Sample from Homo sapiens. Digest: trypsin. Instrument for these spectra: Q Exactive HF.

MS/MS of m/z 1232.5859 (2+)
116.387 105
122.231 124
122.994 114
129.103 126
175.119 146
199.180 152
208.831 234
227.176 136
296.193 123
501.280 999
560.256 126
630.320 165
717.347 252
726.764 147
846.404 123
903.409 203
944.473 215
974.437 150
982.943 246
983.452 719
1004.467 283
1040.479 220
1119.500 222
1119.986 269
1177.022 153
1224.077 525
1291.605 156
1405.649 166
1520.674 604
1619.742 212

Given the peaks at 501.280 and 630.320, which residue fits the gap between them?
The match is glutamate (E): gap 129.040, residue mass 129.043.

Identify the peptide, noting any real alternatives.
  IISAN(+0.98)GC(+57.02)KVDNSSLTGESEPQTR	98%

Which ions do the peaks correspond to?
175.119 (y(1)), 199.180 (a(2)), 227.176 (b(2)), 296.193 (b(3)-H2O), 501.280 (y(4)), 630.320 (y(5)), 717.347 (y(6)), 846.404 (y(7)), 903.409 (y(8)), 944.473 (b(9)), 974.437 (y(18)-NH3²⁺), 982.943 (y(18)²⁺), 1004.467 (y(9)), 1040.479 (y(19)²⁺), 1119.500 (y(21)²⁺), 1224.077 (precursor-NH3²⁺), 1291.605 (y(12)), 1405.649 (y(13)), 1520.674 (y(14)), 1619.742 (y(15))

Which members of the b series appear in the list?
b2 and b9.

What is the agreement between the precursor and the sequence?
Since the calculated m/z is 1232.5846, the error works out to +1.0 ppm.